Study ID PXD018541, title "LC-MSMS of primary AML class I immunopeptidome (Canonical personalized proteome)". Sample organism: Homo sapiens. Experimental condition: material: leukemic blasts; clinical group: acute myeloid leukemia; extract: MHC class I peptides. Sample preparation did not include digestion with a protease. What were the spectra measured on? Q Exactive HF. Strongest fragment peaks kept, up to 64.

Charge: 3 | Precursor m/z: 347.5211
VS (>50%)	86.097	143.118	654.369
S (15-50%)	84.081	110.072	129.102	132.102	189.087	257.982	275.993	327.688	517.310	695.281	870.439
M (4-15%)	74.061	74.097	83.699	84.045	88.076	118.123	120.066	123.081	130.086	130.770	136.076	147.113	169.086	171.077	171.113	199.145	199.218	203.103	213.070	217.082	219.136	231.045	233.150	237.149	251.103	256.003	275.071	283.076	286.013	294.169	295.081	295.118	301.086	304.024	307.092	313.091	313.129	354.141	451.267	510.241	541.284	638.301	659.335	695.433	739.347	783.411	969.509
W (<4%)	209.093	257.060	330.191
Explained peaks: 132.102: y1; 233.150: y2; 517.310: y4; 654.369: y5; 327.688: y5 2+; 783.411: y6; 870.439: y7; 969.509: y8; 171.113: b2; 143.118: a2; 189.087: int SE-CO; 217.082: int SE; 294.169: int HR; 354.141: int SEH; 510.241: int SEHR; 74.061: imm(T); 84.045: imm(E-H2O); 86.097: imm(L/I); 110.072: imm(H)
Top hit: AVSEHRQTL [leaning]; or AVDTHRQTL [doubtful]; or VASEHTRQL [doubtful]
More than one sequence is compatible with the scan.
Measured neutral mass: 1039.541 Da